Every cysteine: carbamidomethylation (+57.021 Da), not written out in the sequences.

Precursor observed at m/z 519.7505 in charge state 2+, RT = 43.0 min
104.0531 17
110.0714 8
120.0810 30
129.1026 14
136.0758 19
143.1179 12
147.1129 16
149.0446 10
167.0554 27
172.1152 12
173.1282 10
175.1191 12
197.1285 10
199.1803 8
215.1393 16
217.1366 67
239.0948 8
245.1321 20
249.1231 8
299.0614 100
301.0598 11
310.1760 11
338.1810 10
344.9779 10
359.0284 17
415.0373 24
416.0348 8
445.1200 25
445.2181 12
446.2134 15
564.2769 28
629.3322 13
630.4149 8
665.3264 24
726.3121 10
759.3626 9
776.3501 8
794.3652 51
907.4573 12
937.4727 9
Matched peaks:
  104.0531 imm(M)
  136.0758 imm(Y)
  175.1191 y1
  217.1366 a2
  245.1321 b2
  338.1810 y2
  445.2181 y7-H2O++
  564.2769 y4
  665.3264 y5
  776.3501 y6-H2O
  794.3652 y6
  907.4573 y7
Ranking:
* MLETPEYR	very strong, 99%
Modifications: none
Precursor error: +1.2 ppm
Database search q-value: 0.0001
Observed mass: 1037.486 Da
Residues whose order the peaks leave open: P5-E6

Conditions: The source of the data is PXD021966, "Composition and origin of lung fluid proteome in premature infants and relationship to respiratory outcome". The sample derives from Homo sapiens. Global proteomics of tracheal aspirate and plasma from intubated extremely premature infants with lung injury, to find the composition and origin of lung fluid proteins and candidate biomarkers of later respiratory outcome. This deposit contains tracheal aspirate and plasma runs from different infants. Sample conditions: material: tracheal aspirate; clinical group: intubated premature infant with lung injury. For digestion, trypsin was used. Setup: Q Exactive, HCD.